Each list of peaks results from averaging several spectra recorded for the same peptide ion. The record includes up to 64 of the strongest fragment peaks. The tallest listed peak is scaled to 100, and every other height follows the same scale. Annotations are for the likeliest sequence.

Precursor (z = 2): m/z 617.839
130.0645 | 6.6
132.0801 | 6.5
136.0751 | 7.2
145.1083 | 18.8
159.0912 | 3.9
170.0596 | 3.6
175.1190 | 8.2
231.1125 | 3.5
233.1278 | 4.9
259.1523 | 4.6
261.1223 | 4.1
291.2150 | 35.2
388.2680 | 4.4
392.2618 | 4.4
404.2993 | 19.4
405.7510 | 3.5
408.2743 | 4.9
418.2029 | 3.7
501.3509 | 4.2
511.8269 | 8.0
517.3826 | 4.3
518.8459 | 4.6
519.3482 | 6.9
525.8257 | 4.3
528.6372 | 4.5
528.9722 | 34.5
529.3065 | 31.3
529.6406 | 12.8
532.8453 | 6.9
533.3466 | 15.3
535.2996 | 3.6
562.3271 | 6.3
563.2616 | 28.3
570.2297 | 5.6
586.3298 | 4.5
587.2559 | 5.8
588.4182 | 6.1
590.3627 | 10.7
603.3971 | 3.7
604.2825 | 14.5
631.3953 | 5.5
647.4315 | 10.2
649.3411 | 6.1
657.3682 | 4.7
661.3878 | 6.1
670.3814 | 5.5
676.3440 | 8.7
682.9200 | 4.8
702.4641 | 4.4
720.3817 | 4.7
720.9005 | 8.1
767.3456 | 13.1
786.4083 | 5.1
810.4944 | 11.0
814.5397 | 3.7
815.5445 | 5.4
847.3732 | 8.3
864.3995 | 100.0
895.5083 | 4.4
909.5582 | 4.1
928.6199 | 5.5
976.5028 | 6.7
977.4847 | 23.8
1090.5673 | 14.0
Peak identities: y1+ (175.1190) | y3+ (418.2029) | y4+ (604.2825) | y5+ (767.3456) | y6+ (864.3995) | y7+ (977.4847) | b4+ (631.3953) | y4-NH3+ (587.2559) | y6-NH3+ (847.3732) | a4+ (603.3971) | Imm-Y (136.0751) | Imm-W (159.0912) | cleaved tag (145.1083)
Interpretation: [iTRAQ4plex]-LLPYWNER [0.99]
Monoisotopic mass: 1233.6628 Da
Bond coverage: 6 of 7

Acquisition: The sample was sourced from Plasmodium falciparum. The spectra were recorded with HCD fragmentation.